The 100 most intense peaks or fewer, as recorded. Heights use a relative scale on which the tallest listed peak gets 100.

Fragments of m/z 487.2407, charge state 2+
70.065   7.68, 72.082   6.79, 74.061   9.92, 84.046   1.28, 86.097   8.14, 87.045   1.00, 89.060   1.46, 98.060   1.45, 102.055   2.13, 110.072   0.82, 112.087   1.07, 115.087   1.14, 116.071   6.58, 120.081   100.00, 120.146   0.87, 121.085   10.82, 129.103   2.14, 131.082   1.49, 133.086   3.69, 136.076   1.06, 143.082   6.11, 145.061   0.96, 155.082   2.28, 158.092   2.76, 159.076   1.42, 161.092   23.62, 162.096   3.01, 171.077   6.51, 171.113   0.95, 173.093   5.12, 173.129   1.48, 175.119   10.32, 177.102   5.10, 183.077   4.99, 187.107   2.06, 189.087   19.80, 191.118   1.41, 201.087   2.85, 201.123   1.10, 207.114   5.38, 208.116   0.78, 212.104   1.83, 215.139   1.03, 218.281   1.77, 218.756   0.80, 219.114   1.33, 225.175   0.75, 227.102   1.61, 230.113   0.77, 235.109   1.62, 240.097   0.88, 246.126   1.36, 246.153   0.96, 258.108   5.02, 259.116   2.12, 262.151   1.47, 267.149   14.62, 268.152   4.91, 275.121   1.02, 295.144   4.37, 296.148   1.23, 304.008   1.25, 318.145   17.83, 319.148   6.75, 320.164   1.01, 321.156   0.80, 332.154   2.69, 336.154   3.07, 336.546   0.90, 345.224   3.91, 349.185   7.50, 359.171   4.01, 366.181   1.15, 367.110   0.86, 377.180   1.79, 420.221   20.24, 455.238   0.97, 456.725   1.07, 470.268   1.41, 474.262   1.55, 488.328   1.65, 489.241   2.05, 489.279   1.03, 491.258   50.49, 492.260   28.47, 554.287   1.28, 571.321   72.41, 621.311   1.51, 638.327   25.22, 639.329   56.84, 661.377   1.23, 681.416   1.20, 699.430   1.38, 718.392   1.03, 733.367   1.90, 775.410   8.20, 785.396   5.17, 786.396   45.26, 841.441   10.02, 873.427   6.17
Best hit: TSFFAASSR (confident, 99%)
Theoretical neutral mass: 972.4665 Da
Intensity explained: 56%
Backbone bonds with an ion: 7 of 8
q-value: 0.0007
Protein: 1,4-alpha-glucan-branching enzyme (GBE1, Q04446)
Organism: Homo sapiens
Measured neutral mass: 972.467 Da
Stretches of unproven order: T1-S2
Peak identities:
- immonium F, 120.081
- y5, 491.258
- y5 M+1, 492.260
- y6, 638.327
- a2, 161.092
- y4, 420.221
- b2, 189.087
- b3-H2O, 318.145
- internal FF-CO, 267.149
- immonium F M+1, 121.085
- y1, 175.119
- a1, 74.061
- y3, 349.185
- b3-H2O M+1, 319.148
- b2-H2O, 171.077
- internal AA, 143.082
- internal SF-CO, 207.114
- y7, 785.396
- internal FF-CO M+1, 268.152
- internal FF, 295.144
- b3, 336.154
- a2 M+1, 162.096
- y1-NH3, 158.092
- y3-NH3, 332.154
- internal AAS-H2O, 212.104
- internal FAAS, 377.180
- internal SF, 235.109
- internal AS-CO, 131.082
- y2, 262.151
- internal AS, 159.076
- internal FA-CO, 191.118
- internal FA, 219.114
- internal FF M+1, 296.148
- internal FFA, 366.181
- internal AA-CO, 115.087
- immonium R-NH3, 112.087
- internal SF-CO M+1, 208.116
- internal AAS, 230.113

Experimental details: The sample originates from Homo sapiens. Sample conditions: extract: MHC class I immunoprecipitated peptides. The peptides went into the measurement without being digested by a protease. Instrument of acquisition: orbitrap.